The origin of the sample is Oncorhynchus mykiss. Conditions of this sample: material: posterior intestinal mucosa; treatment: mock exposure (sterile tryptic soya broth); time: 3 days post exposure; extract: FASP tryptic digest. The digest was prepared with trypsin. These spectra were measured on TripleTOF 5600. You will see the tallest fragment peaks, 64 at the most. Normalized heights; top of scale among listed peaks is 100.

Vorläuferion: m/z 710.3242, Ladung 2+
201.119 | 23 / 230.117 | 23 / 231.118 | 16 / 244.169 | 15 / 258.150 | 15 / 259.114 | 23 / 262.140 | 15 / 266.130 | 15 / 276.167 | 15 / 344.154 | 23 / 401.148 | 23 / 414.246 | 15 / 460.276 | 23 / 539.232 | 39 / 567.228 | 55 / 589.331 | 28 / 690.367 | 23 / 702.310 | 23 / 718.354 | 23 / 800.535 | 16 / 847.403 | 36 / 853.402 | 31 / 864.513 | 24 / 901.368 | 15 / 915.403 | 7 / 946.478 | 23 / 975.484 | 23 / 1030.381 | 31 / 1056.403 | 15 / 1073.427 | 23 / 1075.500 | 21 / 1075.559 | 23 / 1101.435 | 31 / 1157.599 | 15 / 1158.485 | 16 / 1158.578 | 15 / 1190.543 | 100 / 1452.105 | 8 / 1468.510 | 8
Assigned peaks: y4 = 460.276, y5 = 589.331, y6 = 718.354, y7 = 847.403, y8 = 946.478, y9 = 1075.500, y10 = 1190.543, b2 = 230.117
Peptide call: TQDEVEEEALEK (99%)
Formula: C58H94N14O27
Calculated monoisotopic mass: 1418.6413 Da
Explained intensity: 30%
Bonds covered: 7 of 11
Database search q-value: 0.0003
Protein's organism: Oncorhynchus mykiss
Neutral mass: 1418.634 Da
Residues whose order the peaks leave open: T1-Q2, A9-K12